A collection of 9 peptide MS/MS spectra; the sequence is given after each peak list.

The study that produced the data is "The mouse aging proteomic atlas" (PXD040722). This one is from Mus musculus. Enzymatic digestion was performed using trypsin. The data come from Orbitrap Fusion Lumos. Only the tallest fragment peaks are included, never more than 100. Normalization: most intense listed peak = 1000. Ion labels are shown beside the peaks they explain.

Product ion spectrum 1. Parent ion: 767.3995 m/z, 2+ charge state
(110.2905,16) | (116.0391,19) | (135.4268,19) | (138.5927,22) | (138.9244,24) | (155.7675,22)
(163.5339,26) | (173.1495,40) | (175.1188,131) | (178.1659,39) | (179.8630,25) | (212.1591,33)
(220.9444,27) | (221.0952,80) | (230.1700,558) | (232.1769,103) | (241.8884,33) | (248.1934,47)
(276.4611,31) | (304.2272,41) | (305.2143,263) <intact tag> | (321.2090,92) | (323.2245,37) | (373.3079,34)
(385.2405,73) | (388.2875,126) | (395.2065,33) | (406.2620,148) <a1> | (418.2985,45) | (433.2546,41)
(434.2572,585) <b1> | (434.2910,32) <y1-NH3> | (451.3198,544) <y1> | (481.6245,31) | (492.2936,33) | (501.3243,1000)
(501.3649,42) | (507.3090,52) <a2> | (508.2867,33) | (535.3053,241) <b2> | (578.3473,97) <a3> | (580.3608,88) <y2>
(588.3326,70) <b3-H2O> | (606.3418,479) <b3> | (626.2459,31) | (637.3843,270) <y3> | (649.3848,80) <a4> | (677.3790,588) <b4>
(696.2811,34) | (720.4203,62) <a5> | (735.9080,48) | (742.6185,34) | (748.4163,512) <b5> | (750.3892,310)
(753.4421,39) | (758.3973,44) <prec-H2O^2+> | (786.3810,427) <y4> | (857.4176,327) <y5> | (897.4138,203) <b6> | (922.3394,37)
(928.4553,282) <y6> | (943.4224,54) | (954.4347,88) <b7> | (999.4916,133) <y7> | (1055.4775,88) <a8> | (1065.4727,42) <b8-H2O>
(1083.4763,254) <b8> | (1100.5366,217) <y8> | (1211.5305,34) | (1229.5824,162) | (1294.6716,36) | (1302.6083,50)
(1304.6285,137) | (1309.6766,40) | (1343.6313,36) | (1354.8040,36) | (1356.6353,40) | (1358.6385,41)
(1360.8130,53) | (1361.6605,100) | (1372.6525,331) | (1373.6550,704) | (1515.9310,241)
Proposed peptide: [+304.2071]-ETAAAC[+45.9877]GEK[+304.2071]
Confidence: 90%
Organism: Mus musculus

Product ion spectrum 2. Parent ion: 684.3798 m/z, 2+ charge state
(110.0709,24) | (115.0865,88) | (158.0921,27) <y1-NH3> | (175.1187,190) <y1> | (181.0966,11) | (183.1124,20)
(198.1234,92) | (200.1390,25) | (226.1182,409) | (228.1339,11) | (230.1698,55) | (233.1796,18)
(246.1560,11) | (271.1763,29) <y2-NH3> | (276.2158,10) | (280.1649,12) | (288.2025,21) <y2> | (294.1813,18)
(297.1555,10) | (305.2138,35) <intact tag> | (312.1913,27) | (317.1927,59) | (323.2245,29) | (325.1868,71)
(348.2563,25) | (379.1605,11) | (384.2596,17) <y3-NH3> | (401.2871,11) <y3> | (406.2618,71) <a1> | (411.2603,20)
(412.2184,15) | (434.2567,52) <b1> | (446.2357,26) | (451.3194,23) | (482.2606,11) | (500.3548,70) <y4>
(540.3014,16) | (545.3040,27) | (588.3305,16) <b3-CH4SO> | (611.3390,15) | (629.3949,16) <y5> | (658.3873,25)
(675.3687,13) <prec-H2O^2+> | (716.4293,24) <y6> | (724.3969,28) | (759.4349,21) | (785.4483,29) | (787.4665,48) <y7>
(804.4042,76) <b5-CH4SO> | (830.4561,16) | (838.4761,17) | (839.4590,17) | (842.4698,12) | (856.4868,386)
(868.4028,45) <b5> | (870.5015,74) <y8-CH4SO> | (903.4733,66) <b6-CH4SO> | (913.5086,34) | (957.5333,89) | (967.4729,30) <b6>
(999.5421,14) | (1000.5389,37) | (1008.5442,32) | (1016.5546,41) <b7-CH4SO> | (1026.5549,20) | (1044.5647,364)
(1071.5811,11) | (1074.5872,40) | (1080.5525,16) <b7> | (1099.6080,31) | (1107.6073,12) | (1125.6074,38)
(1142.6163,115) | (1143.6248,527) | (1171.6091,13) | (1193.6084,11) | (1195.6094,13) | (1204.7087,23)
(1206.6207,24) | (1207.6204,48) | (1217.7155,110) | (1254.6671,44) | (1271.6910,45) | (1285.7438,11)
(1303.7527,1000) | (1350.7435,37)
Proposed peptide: (tmtpro)-EM(ox)ASEVLLR
Confidence: 90%
Theoretical neutral mass: 1366.7451 Da | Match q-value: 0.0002 | Organism: Mus musculus

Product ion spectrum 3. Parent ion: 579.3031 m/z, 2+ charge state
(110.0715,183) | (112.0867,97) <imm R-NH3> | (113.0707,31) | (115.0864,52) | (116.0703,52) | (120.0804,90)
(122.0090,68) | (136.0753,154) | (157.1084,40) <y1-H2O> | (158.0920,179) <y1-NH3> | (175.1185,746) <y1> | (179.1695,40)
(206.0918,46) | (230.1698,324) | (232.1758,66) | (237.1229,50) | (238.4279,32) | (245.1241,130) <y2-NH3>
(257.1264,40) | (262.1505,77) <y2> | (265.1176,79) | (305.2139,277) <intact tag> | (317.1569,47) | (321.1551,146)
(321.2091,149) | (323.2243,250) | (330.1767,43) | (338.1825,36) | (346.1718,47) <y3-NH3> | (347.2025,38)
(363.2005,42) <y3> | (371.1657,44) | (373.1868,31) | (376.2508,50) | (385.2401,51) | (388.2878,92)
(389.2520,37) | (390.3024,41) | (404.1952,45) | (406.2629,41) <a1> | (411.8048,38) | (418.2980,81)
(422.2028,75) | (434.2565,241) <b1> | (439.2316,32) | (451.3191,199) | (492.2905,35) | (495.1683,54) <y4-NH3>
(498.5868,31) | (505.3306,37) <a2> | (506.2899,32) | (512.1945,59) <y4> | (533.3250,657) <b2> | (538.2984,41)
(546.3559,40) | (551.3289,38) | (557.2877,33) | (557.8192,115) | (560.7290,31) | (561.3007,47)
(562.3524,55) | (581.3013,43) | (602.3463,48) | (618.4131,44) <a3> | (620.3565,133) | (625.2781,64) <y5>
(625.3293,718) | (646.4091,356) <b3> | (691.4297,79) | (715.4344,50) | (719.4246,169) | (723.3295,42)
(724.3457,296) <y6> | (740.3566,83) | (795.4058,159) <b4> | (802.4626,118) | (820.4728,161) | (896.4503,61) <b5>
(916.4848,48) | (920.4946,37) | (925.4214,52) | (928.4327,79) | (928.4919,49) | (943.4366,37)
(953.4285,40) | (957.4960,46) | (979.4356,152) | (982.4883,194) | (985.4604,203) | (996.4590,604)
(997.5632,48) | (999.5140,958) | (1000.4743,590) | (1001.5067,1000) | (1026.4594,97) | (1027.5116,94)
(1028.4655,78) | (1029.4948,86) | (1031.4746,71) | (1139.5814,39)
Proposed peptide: [+304.2071]-EVIC[+45.9877]TSR
Confidence: 90%
Organism: Mus musculus

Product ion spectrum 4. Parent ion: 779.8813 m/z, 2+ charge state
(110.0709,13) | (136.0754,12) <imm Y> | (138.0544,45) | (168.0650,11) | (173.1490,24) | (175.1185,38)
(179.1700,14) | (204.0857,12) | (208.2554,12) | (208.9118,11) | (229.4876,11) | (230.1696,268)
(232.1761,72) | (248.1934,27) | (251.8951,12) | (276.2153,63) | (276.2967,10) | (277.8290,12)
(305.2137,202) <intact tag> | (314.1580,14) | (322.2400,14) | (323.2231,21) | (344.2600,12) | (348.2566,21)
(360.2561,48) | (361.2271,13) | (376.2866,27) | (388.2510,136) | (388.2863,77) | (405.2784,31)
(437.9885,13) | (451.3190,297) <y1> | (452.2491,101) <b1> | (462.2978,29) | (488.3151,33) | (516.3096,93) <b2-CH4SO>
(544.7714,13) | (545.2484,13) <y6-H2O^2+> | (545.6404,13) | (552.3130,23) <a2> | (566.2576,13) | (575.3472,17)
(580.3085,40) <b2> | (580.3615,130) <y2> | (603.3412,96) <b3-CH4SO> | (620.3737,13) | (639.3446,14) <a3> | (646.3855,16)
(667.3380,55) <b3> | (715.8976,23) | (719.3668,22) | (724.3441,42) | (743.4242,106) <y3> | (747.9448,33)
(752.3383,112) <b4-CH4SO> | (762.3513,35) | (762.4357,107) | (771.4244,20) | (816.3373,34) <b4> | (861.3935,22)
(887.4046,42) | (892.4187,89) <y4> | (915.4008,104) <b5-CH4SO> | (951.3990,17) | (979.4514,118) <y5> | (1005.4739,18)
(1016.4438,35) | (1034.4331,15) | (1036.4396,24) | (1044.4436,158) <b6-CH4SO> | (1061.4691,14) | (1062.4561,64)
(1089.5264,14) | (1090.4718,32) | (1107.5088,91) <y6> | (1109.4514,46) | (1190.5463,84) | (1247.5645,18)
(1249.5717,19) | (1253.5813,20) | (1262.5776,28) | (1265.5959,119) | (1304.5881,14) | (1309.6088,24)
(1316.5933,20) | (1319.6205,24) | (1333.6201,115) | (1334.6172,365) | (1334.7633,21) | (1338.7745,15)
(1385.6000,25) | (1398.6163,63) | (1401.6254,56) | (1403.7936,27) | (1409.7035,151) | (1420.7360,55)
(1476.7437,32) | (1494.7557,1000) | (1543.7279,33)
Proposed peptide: [+304.2071]-M[+15.9949]QSC[+45.9877]YEK[+304.2071]
Confidence: 90%
Organism: Mus musculus

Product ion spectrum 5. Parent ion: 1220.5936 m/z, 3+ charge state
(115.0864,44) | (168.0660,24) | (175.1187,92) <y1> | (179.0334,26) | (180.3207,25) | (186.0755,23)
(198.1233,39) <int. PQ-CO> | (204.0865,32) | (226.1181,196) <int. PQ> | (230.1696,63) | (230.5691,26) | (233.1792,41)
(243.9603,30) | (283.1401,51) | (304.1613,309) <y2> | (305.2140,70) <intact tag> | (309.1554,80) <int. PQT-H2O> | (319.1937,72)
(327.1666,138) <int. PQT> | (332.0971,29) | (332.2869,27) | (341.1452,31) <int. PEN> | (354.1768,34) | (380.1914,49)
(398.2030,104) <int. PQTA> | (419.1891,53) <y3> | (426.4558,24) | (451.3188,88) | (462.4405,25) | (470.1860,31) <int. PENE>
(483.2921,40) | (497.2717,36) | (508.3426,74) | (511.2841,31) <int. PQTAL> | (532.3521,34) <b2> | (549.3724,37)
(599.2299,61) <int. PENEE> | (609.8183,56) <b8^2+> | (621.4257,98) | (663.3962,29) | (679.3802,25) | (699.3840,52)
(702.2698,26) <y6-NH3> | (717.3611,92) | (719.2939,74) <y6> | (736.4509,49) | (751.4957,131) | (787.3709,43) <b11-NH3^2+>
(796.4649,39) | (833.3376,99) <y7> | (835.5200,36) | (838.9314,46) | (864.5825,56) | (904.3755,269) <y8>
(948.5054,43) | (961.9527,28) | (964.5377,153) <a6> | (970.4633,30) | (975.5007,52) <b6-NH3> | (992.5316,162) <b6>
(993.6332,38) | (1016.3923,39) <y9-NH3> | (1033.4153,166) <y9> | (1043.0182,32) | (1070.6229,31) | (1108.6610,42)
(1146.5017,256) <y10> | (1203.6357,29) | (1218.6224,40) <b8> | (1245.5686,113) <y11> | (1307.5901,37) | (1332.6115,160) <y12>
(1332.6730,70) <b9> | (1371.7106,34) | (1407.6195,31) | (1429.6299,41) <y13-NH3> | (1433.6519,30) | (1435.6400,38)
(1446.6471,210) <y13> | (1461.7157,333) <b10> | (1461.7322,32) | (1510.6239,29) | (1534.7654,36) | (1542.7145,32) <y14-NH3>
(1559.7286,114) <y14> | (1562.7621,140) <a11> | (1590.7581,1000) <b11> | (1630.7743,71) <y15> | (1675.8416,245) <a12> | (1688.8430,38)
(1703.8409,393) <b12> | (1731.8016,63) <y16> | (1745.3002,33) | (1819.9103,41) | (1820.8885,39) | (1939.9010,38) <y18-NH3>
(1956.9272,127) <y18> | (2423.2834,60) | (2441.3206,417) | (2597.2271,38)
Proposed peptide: [+304.2071]-ARPC[+45.9877]TIPENEEIPQTALNSVLEANGNEDER
Confidence: 90%
Organism: Mus musculus

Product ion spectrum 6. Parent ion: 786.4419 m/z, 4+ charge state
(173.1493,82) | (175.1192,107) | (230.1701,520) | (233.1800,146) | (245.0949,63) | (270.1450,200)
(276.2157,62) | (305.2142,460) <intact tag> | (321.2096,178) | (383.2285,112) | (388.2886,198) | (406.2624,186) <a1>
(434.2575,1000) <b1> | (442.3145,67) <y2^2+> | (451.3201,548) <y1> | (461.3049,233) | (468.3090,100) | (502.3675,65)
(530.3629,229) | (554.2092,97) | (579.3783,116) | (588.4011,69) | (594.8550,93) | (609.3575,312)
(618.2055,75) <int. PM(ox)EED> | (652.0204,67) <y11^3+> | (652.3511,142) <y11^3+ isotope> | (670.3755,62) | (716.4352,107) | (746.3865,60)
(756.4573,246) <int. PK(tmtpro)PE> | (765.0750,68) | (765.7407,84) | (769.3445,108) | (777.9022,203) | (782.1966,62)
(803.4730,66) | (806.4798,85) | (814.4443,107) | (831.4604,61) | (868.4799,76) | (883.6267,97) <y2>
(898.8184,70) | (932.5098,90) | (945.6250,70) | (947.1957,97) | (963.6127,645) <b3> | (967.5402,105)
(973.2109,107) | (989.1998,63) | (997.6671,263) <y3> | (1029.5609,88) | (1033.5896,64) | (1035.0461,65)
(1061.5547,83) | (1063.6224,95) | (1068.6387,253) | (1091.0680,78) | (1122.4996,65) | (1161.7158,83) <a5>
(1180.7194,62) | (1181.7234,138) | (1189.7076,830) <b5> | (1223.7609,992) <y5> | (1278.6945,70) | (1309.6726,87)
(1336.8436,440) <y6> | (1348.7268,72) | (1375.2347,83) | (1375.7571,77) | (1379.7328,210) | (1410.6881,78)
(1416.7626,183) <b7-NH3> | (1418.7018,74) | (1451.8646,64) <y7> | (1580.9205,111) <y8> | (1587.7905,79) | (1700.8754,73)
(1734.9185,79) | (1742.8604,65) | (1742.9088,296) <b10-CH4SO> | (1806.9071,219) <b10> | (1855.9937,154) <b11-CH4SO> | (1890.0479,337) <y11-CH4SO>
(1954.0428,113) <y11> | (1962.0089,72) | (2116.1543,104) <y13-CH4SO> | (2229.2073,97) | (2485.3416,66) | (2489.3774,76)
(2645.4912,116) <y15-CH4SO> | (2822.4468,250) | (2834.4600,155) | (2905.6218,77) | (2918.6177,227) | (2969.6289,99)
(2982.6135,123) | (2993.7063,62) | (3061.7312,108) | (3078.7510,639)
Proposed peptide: (tmtpro)-EPK(tmtpro)PEPM(ox)EEDLPENK(tmtpro)K(tmtpro)
Confidence: 99%
Theoretical neutral mass: 3141.7374 Da | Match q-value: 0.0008 | Organism: Mus musculus

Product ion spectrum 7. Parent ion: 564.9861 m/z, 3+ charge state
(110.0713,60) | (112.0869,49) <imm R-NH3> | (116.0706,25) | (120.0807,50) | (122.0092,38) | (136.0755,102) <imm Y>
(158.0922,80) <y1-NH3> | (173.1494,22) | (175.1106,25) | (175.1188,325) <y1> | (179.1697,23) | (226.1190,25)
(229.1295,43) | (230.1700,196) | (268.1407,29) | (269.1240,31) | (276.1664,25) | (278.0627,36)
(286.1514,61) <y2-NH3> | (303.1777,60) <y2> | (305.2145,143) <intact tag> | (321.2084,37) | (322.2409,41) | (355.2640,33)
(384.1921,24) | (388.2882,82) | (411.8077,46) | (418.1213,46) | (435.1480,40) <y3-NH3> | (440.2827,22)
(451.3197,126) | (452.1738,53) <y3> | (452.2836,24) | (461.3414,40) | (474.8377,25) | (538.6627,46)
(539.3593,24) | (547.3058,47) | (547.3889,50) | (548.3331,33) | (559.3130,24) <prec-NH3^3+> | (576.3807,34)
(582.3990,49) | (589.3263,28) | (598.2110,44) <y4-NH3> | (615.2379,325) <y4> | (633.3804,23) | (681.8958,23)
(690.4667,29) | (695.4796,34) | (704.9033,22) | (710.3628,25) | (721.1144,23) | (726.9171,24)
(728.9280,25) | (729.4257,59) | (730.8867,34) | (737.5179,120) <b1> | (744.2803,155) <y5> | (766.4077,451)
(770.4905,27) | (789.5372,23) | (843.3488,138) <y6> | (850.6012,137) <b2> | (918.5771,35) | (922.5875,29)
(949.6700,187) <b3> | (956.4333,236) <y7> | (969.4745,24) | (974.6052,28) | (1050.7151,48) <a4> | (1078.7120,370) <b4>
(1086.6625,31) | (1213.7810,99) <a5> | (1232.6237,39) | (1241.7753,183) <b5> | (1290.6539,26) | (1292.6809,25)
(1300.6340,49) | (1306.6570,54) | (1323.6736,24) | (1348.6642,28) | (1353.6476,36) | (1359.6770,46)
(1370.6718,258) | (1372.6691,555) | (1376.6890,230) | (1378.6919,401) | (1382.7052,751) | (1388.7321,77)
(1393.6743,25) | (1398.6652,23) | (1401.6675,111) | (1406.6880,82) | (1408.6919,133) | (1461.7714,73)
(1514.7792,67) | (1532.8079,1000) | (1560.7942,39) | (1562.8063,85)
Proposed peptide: [+304.2071]-K[+304.2071]LVEYC[+45.9877]QR
Confidence: 90%
Organism: Mus musculus

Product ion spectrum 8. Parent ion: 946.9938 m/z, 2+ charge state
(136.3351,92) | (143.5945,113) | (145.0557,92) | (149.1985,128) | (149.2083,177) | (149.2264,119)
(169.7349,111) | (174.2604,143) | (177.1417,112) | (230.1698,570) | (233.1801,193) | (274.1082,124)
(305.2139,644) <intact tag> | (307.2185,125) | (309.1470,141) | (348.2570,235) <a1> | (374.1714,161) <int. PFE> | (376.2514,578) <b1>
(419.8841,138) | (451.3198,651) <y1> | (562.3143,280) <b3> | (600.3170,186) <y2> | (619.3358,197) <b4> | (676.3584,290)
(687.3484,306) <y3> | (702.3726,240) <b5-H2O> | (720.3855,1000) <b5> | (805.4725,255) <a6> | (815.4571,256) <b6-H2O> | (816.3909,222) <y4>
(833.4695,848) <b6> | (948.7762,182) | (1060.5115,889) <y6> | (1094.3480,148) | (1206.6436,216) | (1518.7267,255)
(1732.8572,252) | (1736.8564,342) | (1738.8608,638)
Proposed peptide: [+304.2071]-AGEGTLPFESC[+45.9877]K[+304.2071]
Confidence: 90%
Organism: Mus musculus

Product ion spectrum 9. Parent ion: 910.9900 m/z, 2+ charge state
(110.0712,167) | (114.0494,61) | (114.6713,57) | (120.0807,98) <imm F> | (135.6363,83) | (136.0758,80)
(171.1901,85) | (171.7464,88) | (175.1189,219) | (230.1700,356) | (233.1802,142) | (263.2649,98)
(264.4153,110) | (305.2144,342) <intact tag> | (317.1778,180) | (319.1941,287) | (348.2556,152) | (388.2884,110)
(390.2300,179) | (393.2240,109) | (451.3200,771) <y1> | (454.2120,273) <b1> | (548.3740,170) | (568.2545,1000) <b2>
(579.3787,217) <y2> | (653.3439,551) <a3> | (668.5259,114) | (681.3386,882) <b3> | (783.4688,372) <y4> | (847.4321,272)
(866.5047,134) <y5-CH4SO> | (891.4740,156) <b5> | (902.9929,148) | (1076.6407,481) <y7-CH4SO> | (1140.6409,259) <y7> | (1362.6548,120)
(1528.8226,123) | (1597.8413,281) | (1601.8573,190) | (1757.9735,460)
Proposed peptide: [+304.2071]-C[+45.9877]NIPIM[+15.9949]GFQK[+304.2071]
Confidence: 90%
Organism: Mus musculus